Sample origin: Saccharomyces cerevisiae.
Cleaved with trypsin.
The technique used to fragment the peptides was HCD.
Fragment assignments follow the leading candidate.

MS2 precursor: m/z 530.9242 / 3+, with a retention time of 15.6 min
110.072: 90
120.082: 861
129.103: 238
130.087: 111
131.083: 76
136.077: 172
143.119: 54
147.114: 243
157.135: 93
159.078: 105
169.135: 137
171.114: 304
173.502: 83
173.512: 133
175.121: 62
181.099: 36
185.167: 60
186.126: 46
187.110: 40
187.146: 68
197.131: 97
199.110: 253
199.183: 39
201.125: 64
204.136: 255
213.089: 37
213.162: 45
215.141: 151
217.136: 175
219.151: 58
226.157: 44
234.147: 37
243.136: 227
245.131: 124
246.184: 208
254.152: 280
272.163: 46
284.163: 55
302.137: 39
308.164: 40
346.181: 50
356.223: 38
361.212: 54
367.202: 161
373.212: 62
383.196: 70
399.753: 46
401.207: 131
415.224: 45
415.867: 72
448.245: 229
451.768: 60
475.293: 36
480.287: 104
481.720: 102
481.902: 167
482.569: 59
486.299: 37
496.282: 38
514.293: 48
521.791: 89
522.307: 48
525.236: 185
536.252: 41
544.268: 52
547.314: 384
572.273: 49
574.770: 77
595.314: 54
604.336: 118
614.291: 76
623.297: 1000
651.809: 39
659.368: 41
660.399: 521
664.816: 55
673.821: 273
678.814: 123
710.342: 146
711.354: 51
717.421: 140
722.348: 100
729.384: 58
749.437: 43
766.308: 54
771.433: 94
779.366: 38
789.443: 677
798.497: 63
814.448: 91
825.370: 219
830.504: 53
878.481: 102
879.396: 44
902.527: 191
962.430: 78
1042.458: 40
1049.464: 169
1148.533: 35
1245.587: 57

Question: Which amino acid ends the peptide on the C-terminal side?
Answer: K, that is, lysine.

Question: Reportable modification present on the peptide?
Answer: Yes, specifically deamidation on N8.

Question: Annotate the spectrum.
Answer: y1 at 147.114; y2 at 204.136; y3 at 367.202; y4 at 480.287; y5 at 595.314; y6 at 710.342; y7 at 825.370; y8 at 962.430; y8^2 at 481.720; y9 at 1049.464; y9^2 at 525.236; y10 at 1148.533; y10^2 at 574.770; y11 at 1245.587; y11^2 at 623.297; y11^3 at 415.867; y12^2 at 673.821; y13^2 at 722.348; y13^3 at 481.902; b2 at 245.131; b3 at 346.181; y1-18 at 129.103; y1-17 at 130.087; y2-18 at 186.126; y2-17 at 187.110; y11-18^2 at 614.291; y12-18^2 at 664.816; a2 at 217.136; internal-PVS at 284.163; internal-PVSHN[Deamidated] at 536.252; imm. H at 110.072; imm. F at 120.082; imm. Y at 136.077

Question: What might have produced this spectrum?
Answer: {"FPTPVSHN[Deamidated]DDLYGK": "near certain, 99%"}